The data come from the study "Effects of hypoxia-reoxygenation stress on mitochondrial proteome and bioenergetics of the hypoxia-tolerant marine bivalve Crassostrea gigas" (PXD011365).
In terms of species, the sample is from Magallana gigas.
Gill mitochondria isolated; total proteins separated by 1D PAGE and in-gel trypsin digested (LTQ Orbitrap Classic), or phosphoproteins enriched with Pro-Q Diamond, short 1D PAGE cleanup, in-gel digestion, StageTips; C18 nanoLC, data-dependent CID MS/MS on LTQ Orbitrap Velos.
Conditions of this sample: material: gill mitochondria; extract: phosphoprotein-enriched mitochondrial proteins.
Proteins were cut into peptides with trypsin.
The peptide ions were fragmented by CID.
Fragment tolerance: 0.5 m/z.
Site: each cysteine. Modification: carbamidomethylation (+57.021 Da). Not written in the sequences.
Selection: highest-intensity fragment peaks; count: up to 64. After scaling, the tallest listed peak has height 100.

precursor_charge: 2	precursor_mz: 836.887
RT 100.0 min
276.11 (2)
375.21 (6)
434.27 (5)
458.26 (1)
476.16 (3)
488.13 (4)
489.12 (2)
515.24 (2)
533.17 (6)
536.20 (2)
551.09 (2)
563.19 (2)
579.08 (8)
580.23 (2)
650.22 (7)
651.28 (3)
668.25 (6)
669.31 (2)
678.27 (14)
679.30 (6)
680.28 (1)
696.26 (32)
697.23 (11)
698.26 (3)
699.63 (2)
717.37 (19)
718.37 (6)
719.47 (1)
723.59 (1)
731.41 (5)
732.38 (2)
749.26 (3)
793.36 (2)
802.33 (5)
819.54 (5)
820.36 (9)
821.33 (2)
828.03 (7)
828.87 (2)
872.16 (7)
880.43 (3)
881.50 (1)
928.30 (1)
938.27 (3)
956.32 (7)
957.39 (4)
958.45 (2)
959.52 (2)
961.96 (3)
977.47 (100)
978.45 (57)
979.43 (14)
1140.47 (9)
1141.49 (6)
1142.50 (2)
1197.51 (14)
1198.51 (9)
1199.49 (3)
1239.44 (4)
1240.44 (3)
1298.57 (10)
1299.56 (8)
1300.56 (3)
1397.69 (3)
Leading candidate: CDVTGYPYPSVTWK
Match confidence: 0.99
Formula: C77H109N17O23S
Monoisotopic mass: 1671.7603 Da
Matched intensity: 73%
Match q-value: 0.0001
Neutral mass: 1671.759 Da
Residues the ladder does not order: C1-D2, G5-Y6, P9-V11, T12-K14
Peaks accounted for: 977.47 -> y8, 978.45 -> y8 iso1, 696.26 -> b6, 717.37 -> y6, 678.27 -> b6-H2O, 1197.51 -> y10, 697.23 -> b6 iso1, 1298.57 -> y11, 1198.51 -> y10 iso1, 1140.47 -> b10 or y9, 1299.56 -> y11 iso1, 828.03 -> precursor-H2O^2+, 956.32 -> b8, 679.30 -> b6-H2O iso1, 718.37 -> y6 iso1, 668.25 -> a6, 375.21 -> b3, 434.27 -> y3, 957.39 -> b8 iso1, 1239.44 -> b11, 476.16 -> b4, 938.27 -> b8-H2O, 880.43 -> y7, 1397.69 -> y12, 1240.44 -> b11 iso1, 276.11 -> b2, 793.36 -> b7, 881.50 -> y7 iso1